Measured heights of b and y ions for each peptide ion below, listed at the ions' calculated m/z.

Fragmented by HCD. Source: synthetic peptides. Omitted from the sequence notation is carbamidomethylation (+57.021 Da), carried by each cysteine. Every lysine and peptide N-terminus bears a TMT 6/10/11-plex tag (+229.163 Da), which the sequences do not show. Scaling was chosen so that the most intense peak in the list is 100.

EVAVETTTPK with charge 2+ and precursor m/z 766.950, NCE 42
359.213 89 b1
376.276 21 y1
458.281 52 b2
473.328 100 y2
529.318 66 b3
574.376 11 y3
628.387 27 b4
675.424 6 y4
757.429 20 b5
776.472 7 y5
858.477 9 b6
905.514 6 y6
959.525 4 b7
1004.583 2 y7
1060.572 2 b8
1075.620 3 y8
1174.688 1 y9

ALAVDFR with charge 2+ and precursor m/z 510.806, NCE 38
175.119 11 y1
301.207 11 b1
322.187 100 y2
414.291 8 b2
485.328 11 b3
584.397 4 b4
699.424 24 b5
720.404 1 y6

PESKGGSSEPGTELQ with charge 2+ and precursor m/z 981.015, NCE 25
147.076 7 y1
260.160 7 y2
389.203 2 y3
456.266 10 b2
551.319 2 b7++
594.835 2 b8++
644.325 66 y6
659.356 31 b9++
707.883 4 b10++
736.393 5 b11++
786.917 14 b12++
851.438 68 b13++
860.400 3 y8
900.555 4 b4
907.980 100 b14++
1101.630 4 b7
1188.662 2 b8
1317.705 38 b9
1505.765 2 y13

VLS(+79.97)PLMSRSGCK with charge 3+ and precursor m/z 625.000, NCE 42
268.657 2 y2++
329.239 100 b1
376.276 34 y1
418.734 6 y5++
442.323 39 b2
462.250 13 y6++
527.770 16 y7++
536.306 14 y2
584.312 5 y8++
593.328 34 y3
632.839 92 y9++
680.360 56 y4
819.458 40 b5
923.493 2 y6
1054.533 2 y7
1264.670 2 y9

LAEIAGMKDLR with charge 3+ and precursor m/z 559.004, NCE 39
175.119 14 y1
288.203 100 y2
343.254 8 b1
414.291 4 b2
510.297 1 y7++
543.334 14 b3
566.839 3 y8++
631.360 1 y9++
636.891 3 b8++
656.418 6 b4
666.879 5 y10++
694.405 56 b9++
727.455 2 b5
750.947 4 b10++
784.477 2 b6
1019.587 1 y7

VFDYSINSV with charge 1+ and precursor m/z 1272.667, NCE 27
319.161 2 y3
329.239 27 b1
432.245 1 y4
476.307 22 b2
591.334 100 b3
754.397 47 b4
841.429 66 b5
944.436 3 y8
954.513 59 b6
1068.556 44 b7
1155.588 28 b8

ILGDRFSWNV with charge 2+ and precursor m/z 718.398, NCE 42
118.086 2 y1
232.129 18 y2
343.254 100 b1
392.748 38 b5++
418.208 3 y3
456.338 47 b2
466.282 5 b6++
509.798 13 b7++
513.360 19 b3
602.837 6 b8++
628.387 73 b4
659.859 19 b9++
808.410 50 y6
980.458 17 y8
1093.542 40 y9